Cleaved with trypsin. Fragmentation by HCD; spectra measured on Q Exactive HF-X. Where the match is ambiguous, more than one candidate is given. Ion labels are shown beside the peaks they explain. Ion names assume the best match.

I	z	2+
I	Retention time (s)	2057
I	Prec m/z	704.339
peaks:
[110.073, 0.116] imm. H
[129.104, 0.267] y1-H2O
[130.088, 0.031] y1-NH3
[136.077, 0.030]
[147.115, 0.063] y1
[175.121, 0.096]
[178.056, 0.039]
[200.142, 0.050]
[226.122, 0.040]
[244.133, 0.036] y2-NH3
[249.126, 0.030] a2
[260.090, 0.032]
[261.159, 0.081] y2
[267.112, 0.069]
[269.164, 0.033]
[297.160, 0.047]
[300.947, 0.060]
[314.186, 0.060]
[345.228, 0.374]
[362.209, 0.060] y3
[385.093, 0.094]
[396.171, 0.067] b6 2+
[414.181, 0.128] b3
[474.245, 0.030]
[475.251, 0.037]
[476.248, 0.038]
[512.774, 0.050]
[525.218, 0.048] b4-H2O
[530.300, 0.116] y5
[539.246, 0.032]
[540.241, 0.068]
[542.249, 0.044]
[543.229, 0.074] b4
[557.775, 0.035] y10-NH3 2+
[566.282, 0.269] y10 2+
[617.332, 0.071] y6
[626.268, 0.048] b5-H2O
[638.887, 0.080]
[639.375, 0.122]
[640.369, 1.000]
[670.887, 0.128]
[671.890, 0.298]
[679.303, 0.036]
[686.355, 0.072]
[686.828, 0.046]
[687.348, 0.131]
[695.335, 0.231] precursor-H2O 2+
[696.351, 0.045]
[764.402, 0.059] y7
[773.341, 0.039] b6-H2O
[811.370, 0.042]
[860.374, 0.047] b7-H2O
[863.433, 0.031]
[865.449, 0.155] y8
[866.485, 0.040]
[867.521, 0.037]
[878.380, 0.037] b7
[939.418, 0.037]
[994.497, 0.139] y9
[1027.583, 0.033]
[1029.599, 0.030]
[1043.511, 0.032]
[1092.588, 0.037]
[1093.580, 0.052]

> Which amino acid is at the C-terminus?
K (lysine).

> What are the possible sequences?
EFHETFSPATNK
Confidence: high, 99%